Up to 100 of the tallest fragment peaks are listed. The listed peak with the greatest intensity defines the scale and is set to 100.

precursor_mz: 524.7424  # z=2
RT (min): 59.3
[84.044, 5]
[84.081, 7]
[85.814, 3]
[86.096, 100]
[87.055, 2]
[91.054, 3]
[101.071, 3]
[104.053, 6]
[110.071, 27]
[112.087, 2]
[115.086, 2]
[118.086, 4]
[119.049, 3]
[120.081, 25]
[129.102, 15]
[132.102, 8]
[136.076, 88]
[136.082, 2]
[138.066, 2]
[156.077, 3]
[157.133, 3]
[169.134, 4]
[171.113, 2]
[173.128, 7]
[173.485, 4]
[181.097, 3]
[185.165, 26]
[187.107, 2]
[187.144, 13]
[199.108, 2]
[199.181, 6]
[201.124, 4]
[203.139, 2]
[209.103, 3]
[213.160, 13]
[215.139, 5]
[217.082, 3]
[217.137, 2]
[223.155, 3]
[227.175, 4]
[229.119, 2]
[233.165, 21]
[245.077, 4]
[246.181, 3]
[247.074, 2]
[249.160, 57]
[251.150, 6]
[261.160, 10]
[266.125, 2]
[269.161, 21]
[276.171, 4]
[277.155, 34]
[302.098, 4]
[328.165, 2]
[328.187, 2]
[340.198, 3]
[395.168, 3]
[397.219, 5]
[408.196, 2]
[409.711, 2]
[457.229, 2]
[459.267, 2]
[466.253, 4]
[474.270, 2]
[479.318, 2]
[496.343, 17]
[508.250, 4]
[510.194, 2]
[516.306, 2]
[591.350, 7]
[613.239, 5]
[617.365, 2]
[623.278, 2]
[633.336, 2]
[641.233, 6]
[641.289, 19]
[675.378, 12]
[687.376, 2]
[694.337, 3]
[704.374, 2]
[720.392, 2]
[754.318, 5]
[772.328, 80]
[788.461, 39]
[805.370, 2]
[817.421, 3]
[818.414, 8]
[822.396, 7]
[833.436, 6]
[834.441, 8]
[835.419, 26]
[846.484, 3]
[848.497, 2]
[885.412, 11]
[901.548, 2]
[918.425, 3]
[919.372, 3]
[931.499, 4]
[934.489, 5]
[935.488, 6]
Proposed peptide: YLMDEGAHL
How sure: secure, 99%
Mods: none; Chemical formula: C46H69N11O15S; Mass error: +0.7 ppm; Protein: UDP-glucose 6-dehydrogenase (UGDH, O60701); Position in protein: 356-364; Neutral mass: 1047.470 Da; Order taken from the database: D4-E5
Fragment matches: 84.044 immonium E-H2O; 86.096 immonium L/I; 104.053 immonium M; 110.071 immonium H; 132.102 y1; 136.076 immonium Y; 209.103 int. AH; 217.082 int. DE-CO; 245.077 int. DE; 247.074 int. MD; 249.160 a2; 251.150 y2-H2O; 266.125 int. GAH; 269.161 y2; 277.155 b2; 302.098 int. DEG; 340.198 y3; 395.168 int. EGAH; 397.219 y4; 408.196 b3; 508.250 y5-H2O; 623.278 y6-H2O; 641.289 y6; 754.318 y7-H2O; 772.328 y7; 885.412 y8
Probably mixed in: IVDEPTFKV/2 at m/z 524.29, with 118.086 y1; 213.160 b2; 246.181 y2; 328.187 b3; 457.229 b4; 591.350 y5; 720.392 y6; 835.419 y7; 934.489 y8

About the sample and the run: The origin of the sample is Homo sapiens. The sample: run type: fraction series; strain: SK-N-MC expressing HLA-A*02:01; material: cells; health: Ewing sarcoma; treatment: interferon gamma; dose: 100 IU/mL; time: 24 h; extract: HLA class I peptides (bb7.2 immunoprecipitation); fraction: 10. The experiment did not involve protease digestion of the sample. The fragmentation method was HCD, and the measurements were made on Orbitrap Fusion.